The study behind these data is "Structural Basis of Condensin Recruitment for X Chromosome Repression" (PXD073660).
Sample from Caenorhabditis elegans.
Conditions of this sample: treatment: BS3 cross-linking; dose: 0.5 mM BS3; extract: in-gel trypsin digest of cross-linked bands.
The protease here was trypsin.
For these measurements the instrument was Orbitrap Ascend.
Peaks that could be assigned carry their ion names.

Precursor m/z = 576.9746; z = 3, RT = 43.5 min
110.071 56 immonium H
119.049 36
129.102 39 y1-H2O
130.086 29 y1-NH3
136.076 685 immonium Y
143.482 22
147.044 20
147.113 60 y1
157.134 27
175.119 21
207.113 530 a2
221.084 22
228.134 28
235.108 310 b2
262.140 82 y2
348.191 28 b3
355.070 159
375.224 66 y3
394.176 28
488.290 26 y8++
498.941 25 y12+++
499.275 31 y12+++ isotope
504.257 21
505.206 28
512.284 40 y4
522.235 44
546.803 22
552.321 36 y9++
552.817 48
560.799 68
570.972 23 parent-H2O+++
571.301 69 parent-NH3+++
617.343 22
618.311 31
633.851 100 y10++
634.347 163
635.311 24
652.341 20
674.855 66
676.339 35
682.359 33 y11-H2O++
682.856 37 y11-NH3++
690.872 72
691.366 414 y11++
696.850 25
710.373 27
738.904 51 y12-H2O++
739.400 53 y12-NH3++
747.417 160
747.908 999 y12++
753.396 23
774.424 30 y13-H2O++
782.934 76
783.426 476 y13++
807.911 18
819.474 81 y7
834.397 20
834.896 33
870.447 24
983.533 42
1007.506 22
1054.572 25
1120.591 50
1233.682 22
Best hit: YALN(+0.98)YQRPPLHIDK (55%) or YALNYQ(+0.98)RPPLHIDK (40%)
The doubt is over which residue is modified.
Protein match: Mitotic chromosome and X-chromosome-associated protein mix-1 (mix-1, Q09591) | Protein positions: 507-520 | Taxon: Caenorhabditis elegans